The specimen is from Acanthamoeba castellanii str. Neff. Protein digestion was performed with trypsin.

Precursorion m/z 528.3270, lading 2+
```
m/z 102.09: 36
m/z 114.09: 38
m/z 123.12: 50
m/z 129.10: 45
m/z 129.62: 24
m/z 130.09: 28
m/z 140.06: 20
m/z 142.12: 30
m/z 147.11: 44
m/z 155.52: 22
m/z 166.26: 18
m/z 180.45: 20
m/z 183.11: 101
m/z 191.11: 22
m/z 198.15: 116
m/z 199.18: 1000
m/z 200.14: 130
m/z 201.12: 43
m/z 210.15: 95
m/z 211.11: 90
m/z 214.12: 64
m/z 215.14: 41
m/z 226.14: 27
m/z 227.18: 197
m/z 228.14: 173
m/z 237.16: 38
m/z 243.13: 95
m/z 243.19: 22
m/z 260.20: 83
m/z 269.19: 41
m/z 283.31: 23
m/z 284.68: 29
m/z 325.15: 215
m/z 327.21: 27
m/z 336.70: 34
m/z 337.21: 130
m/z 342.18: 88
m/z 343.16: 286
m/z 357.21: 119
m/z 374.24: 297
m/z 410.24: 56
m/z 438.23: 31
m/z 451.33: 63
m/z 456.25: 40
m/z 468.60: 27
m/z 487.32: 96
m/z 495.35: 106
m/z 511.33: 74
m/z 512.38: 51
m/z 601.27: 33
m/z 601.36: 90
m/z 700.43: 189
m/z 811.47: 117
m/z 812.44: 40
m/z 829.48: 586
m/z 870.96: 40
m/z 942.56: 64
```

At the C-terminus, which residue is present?
Lysine [K].

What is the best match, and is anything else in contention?
* IIEVNINLK	99%

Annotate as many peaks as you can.
m/z 129.10: y(1)-H2O
m/z 130.09: y(1)-NH3
m/z 147.11: y(1)
m/z 199.18: a(2)
m/z 200.14: internal NI-CO
m/z 214.12: internal VN
m/z 215.14: internal IE-CO
m/z 227.18: b(2)
m/z 228.14: internal NI
m/z 243.13: internal IE
m/z 260.20: y(2)
m/z 325.15: internal EVN-H2O
m/z 327.21: internal VNI
m/z 342.18: internal NIN
m/z 343.16: internal EVN
m/z 357.21: y(3)-NH3
m/z 374.24: y(3)
m/z 456.25: internal IEVN
m/z 487.32: y(4)
m/z 601.36: y(5)
m/z 700.43: y(6)
m/z 811.47: y(7)-H2O
m/z 829.48: y(7)
m/z 942.56: y(8)